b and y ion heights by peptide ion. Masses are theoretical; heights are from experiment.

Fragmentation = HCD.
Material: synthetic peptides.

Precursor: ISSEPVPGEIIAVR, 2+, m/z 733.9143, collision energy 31
{175.119, 40} <y1>
{201.123, 120} <b2>
{288.155, 20} <b3>
{345.224, 30} <y3>
{417.198, 60} <b4>
{427.758, 260} <y8++>
{458.309, 30} <y4>
{514.251, 30} <b5>
{525.819, 30} <y10++>
{571.393, 50} <y5>
{613.319, 20} <b6>
{700.435, 20} <y6>
{757.457, 50} <y7>
{854.509, 999} <y8>
{953.578, 80} <y9>
{1050.631, 779} <y10>
{1179.673, 30} <y11>
{1266.705, 60} <y12>
{1353.737, 40} <y13>

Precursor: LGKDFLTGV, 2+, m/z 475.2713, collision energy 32
{118.086, 539} <y1>
{171.113, 70} <b2>
{175.108, 999} <y2>
{276.155, 230} <y3>
{299.208, 50} <b3>
{388.221, 20} <b7++>
{414.235, 190} <b4>
{416.732, 50} <b8++>
{561.303, 290} <b5>
{674.387, 350} <b6>
{775.435, 190} <b7>
{779.430, 70} <y7>
{832.456, 150} <b8>
{836.451, 330} <y8>

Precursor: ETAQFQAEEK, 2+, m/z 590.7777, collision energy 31
{147.113, 200} <y1>
{231.098, 110} <b2>
{276.155, 170} <y2>
{405.198, 110} <y3>
{430.193, 30} <b4>
{440.214, 40} <y7++>
{475.733, 30} <y8++>
{476.235, 390} <y4>
{577.262, 30} <b5>
{604.294, 330} <y5>
{751.362, 999} <y6>
{879.421, 250} <y7>
{950.458, 509} <y8>
{1051.505, 30} <y9>

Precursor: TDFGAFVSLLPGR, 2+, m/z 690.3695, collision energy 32
{175.119, 90} <y1>
{217.082, 250} <b2>
{329.193, 639} <y3>
{442.277, 230} <y4>
{492.209, 180} <b5>
{555.361, 160} <y5>
{642.393, 999} <y6>
{741.462, 579} <y7>
{888.530, 679} <y8>
{959.567, 210} <y9>
{1016.589, 450} <y10>
{1163.657, 170} <y11>